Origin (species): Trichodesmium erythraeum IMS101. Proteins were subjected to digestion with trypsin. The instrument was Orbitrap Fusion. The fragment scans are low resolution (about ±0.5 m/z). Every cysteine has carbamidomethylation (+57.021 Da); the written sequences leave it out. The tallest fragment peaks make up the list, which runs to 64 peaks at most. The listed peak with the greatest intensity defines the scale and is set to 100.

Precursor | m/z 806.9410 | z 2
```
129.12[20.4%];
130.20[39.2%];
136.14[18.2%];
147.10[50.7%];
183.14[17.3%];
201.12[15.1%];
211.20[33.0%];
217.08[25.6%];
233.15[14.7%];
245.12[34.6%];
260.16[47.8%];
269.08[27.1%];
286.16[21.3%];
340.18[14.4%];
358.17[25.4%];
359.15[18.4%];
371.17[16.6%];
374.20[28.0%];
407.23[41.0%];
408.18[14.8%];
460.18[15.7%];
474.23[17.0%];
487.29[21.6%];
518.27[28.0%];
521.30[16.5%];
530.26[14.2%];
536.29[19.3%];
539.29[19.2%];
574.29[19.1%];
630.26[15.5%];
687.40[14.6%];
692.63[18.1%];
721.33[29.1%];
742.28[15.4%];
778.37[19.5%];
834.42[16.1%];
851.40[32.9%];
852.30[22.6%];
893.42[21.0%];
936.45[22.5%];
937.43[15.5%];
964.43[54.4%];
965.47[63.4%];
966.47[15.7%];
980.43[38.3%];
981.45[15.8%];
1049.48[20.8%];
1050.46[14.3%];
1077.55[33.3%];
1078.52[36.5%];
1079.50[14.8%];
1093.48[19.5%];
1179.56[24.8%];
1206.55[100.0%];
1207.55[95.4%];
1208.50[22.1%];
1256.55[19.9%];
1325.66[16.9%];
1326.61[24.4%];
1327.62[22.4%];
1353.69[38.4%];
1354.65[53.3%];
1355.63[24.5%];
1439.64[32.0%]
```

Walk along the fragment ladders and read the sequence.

The precursor sits at m/z 806.9410 with charge 2+, so the neutral mass is 1611.867 Da.

Take water plus a proton (19.018) as the start and read the y series from the C-terminus:
y1 147.10: +128.08 = K/Q
y2 260.16: +113.06 = L/I
y3 407.23: +147.07 = F
y4 536.29: +129.06 = E
y? 936.45: +400.16 = a stretch that the mass alone does not identify
Last y -> MH+ (whole peptide): 676.42 = a stretch that the mass alone does not identify

b ions: N-terminus first, starting mass one proton (1.007):
b2 286.16: +285.15 = maybe E + R, or V + W; order not shown
b4 530.26: +244.10 = maybe D + E, or F + P, or L/I + M, or M(+15.99) + P; order not shown
b? 851.40: +321.14 = a stretch that the mass alone does not identify
b? 964.43: +113.03 = L/I
b? 1077.55: +113.12 = L/I
b? 1206.55: +129.00 = E
b? 1353.69: +147.14 = F
Last b -> MH+ - H2O (whole peptide): 241.17 = maybe K/Q + L/I; order not shown

Between the cleavages of b 530.26 and y 936.45, by the precursor mass: 147.17 = F
Between the cleavages of b 851.40 and y 936.45, by the precursor mass: 173.97 = possibly S + S

Result: {285.15}{244.10}F{173.97}LLEFL(K/Q), incomplete where a mass is shown. Read L as L or I.

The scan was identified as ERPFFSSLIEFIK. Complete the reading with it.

285.15 = ER (calculated 285.144)
244.10 = PF (calculated 244.121)
173.97 = SS (calculated 174.064)
The whole peptide comes to 1611.866 Da, against 1611.867 measured.

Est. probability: 0.99
Fragment annotation:
  147.10 y1
  260.16 y2
  407.23 y3
  536.29 y4
  936.45 y8
  286.16 b2
  530.26 b4
  851.40 b7
  964.43 b8
  1077.55 b9
  539.29 b9++
  1206.55 b10
  1353.69 b11
  129.12 y1-H2O
  518.27 y4-H2O
  269.08 b2-NH3
  834.42 b7-NH3
  1325.66 a11
  408.18 y3 M+1
  852.30 b7 M+1
  937.43 y8 M+1
  1207.55 b10 M+1